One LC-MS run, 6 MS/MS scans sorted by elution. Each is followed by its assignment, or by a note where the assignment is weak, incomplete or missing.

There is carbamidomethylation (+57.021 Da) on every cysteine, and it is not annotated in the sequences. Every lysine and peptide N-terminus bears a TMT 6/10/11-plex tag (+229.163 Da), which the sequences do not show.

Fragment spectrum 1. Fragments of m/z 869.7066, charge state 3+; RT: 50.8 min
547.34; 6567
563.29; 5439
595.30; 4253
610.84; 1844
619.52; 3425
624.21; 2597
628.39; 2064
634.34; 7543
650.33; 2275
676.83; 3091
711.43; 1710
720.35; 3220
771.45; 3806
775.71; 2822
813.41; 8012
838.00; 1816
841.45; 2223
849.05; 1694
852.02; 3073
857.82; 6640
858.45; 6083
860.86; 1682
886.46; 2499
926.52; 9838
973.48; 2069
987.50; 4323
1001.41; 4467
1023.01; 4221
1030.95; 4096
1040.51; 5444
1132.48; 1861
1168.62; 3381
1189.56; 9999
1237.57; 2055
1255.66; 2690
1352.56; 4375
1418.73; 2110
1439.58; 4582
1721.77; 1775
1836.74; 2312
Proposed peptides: {"SMDSYLNQSYGMDN(deam)HSGGGGGSR": "99%"}
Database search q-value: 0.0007 | Organism: Homo sapiens
Peak assignments:
y7: 547.34
y8 +S: 634.34
y9 +H: 771.45
y10 +N(deam): 886.46
y11 +D: 1001.41
y12 +M: 1132.48
y13 +G: 1189.56
y13++: 595.30
y14 +Y: 1352.56
y14++: 676.83
y15 +S: 1439.58
y15++: 720.35
y17++ +NQ: 841.45
y20++ +SYL: 1023.01
b3 +SMD: 563.29
b4 +S: 650.33
b5 +Y: 813.41
b6 +L: 926.52
b7 +N: 1040.51
b8 +Q: 1168.62
b9 +S: 1255.66
b9++: 628.39
b10 +Y: 1418.73
b13 +GMD: 1721.77
b14 +N(deam): 1836.74
b15++ +H: 987.50
b16++ +S: 1030.95
y15-H2O++: 711.43
b9-H2O: 1237.57

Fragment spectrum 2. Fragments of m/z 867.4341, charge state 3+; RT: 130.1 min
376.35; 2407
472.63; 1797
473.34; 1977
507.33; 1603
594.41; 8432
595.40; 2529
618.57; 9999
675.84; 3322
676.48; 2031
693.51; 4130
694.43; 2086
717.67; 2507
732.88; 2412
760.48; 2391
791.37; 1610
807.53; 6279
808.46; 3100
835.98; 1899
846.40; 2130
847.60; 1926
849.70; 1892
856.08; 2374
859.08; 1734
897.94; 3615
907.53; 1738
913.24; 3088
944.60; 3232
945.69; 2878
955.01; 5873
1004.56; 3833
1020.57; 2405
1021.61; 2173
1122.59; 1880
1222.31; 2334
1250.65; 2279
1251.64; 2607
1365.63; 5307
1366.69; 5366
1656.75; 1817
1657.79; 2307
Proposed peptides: {"QLCEFLTEN(deam)GYAHNVSMK": "95%"}
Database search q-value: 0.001 | Organism: Homo sapiens
Peak assignments:
y1 +K: 376.35
y2 +M: 507.33
y3 +S: 594.41
y4 +V: 693.51
y5 +N: 807.53
y6 +H: 944.60
y9++ +GYA: 618.57
y10++ +N(deam): 675.84
y12++ +TE: 791.37
b4: 760.48
b5 +F: 907.53
b6 +L: 1020.57
b8 +TE: 1250.65
b9 +N(deam): 1365.63
b12 +GYA: 1656.75
y3 isotope: 595.40
y4 isotope: 694.43
y5 isotope: 808.46
b9 isotope: 1366.69
b12 isotope: 1657.79

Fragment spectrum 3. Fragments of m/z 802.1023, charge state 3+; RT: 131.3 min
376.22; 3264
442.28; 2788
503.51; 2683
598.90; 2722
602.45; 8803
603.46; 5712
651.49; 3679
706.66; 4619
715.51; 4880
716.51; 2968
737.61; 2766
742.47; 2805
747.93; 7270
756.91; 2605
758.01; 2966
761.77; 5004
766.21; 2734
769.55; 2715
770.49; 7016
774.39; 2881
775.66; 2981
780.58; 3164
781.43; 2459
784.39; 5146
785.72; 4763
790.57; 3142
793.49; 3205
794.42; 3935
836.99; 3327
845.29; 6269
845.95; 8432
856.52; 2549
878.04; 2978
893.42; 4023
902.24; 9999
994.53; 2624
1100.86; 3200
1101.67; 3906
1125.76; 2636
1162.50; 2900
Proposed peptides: {"DLGNIIHNLCGHDLPEK picked at isotope +1": "50%"}
Peak assignments:
y1 +K: 376.22
y3 +PE: 602.45
y4 +L: 715.51
y10++: 706.66
b5: 742.47
b13++: 845.29
y11-H2O++: 766.21
y4 isotope: 716.51

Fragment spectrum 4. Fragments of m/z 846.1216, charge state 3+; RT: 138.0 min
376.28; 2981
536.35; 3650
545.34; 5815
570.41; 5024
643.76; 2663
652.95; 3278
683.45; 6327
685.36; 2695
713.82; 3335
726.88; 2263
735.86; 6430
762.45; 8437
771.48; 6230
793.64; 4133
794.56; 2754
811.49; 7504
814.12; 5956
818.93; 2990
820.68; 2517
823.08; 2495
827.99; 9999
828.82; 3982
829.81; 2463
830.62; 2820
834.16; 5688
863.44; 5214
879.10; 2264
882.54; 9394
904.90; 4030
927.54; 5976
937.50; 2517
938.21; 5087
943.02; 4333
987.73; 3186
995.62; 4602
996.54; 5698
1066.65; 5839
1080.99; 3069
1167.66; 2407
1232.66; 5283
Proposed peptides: {"ISN(deam)TAISISDHTALAQFCK": "95%"}
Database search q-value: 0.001 | Organism: Homo sapiens
Peak assignments:
y1 +K: 376.28
y2 +C: 536.35
y3 +F: 683.45
y4 +Q: 811.49
y5 +A: 882.54
y6 +L: 995.62
y7 +A: 1066.65
y8 +T: 1167.66
y9++ +H: 652.95
y16++: 996.54
b3 +ISN(deam): 545.34
b6 +TAI: 830.62
b10: 1232.66
b11++ +H: 685.36
b12++ +T: 735.86
b13++ +A: 771.48
b14++ +L: 827.99
b15++ +A: 863.44
b16++ +Q: 927.54
b18++ +FC: 1080.99
b12-H2O++: 726.88
b14-H2O++: 818.93

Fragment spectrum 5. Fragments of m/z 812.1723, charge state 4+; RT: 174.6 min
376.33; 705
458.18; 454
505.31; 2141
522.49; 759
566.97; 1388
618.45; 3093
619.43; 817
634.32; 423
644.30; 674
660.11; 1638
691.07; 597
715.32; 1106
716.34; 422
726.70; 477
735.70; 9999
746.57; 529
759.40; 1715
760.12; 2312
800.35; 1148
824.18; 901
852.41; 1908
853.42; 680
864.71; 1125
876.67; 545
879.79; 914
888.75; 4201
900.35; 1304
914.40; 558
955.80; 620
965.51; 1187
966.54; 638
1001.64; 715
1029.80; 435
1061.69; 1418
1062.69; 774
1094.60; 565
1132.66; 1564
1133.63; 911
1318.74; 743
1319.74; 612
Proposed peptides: {"TSALSASTLAWQAEEPPEDDANIIEK picked at isotope +1": "90%"}
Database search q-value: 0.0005 | Organism: Homo sapiens
Peak assignments:
y1 +K: 376.33
y2 +E: 505.31
y3 +I: 618.45
y11++: 735.70
y13++ +EE: 864.71
y14++ +A: 900.35
b9: 1061.69
b10 +A: 1132.66
b10++: 566.97
b11 +W: 1318.74
b11++: 660.11
b13++ +QA: 759.40
b14++ +E: 824.18
b15++ +E: 888.75
y3 isotope: 619.43
b9 isotope: 1062.69
b10 isotope: 1133.63
b11 isotope: 1319.74

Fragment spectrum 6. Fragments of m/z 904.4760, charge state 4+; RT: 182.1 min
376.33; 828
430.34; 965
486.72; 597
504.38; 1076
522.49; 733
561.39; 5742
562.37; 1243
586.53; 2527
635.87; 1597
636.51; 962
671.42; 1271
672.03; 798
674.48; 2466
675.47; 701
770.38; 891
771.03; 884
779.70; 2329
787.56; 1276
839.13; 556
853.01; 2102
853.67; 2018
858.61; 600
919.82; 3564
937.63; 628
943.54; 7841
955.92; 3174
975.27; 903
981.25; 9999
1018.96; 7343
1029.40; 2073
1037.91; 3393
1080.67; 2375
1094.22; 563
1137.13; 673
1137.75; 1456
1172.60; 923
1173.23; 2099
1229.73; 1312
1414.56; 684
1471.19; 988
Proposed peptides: {"ETFHDIAQVASEFPGAQHYVGGNAALIGQK picked at isotope +1": "55%", "ETFHDIAQVASEFPGAQ(deam)HYVGGNAALIGQK": "20%", "ETFHDIAQVASEFPGAQHYVGGN(deam)AALIGQK": "10%"}
Organism: Homo sapiens
Peak assignments, assuming the first:
y1 +K: 376.33
y2 +Q: 504.38
y3 +G: 561.39
y4 +I: 674.48
y5 +L: 787.56
y6 +A: 858.61
y17++: 955.92
y20++ +SEF: 1137.13
y21++ +A: 1172.60
b6++: 486.72
b8++ +AQ: 586.53
b9++ +V: 635.87
b10++ +A: 671.42
b12++ +SE: 779.70
b13++ +F: 853.01
b21+++: 839.13
b24+++ +GNA: 919.82
b25++ +A: 1414.56
b25+++: 943.54
b26++ +L: 1471.19
b26+++: 981.25
b27+++ +I: 1018.96
b28+++ +G: 1037.91
y18++ or b17++: 1029.40
y3 isotope: 562.37
y4 isotope: 675.47

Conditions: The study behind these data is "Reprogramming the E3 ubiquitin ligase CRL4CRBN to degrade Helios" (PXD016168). Sample species: Homo sapiens. Conditions of this sample: run type: fraction series; strain: Jurkat; material: cells; health: T-cell acute lymphoblastic leukemia cell line; time: 4 hours; tmt channels: vehicle (DMSO) x3, ALV1 1 µM, ALV2 1 µM; fraction: 9. The proteins underwent trypsin digestion. Fragmentation by CID; spectra measured on Orbitrap Fusion Lumos. Fragment tolerance: 0.5 m/z.